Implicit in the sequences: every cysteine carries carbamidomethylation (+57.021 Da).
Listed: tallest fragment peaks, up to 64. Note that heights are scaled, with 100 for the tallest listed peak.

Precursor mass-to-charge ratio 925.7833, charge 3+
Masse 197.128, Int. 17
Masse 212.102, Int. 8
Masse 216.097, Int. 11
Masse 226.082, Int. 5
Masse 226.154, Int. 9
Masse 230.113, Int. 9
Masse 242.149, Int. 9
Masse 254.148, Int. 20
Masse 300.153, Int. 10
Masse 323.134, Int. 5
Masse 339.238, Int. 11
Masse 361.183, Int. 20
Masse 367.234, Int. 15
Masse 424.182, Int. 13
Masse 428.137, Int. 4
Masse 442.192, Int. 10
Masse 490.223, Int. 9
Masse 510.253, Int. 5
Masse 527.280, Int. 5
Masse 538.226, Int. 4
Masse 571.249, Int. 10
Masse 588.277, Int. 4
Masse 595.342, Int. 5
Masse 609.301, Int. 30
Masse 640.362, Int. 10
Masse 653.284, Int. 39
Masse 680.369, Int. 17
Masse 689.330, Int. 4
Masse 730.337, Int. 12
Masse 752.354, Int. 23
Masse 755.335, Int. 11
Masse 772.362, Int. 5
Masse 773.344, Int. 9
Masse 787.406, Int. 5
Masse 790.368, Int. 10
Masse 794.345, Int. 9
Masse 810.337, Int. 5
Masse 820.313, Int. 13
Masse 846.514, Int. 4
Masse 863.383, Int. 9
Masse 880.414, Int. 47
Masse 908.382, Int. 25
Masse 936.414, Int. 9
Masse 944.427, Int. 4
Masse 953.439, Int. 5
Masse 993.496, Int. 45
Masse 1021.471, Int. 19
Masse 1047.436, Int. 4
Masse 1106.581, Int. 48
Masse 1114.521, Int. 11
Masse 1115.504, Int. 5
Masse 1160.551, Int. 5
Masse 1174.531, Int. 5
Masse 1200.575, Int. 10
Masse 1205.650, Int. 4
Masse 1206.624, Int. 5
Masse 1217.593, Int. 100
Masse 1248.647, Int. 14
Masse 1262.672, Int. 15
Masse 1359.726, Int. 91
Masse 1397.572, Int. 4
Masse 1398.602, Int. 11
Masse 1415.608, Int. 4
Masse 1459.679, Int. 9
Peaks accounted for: b3 300.153, b5-NH3 510.253, b5 527.280, y5 538.226, y11++ 609.301, b6 640.362, b7-NH3 680.369, y7 794.345, y8 908.382, y9 1021.471, y11-NH3 1200.575, y11 1217.593, b14 1459.679
Best hit: LGELNIGM(+15.99)DSLGNEVPVLNQQCSGSK, probability 90%
PTMs: oxidation on M8
Calculated mass: 2774.3215 Da
Precursor error: +2.4 ppm
Explained intensity: 27%
Bonds covered: 9 of 25
From protein: WD repeat-containing protein 47 (Wdr47, Q8CGF6)
Position in protein: 484-509

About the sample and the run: The sample was sourced from Mus musculus. Sample details: material: whole brain; genotype: wild type (Grb2 fl/fl control). Cleaved with trypsin. Which instrument and fragmentation? Q Exactive Plus and HCD.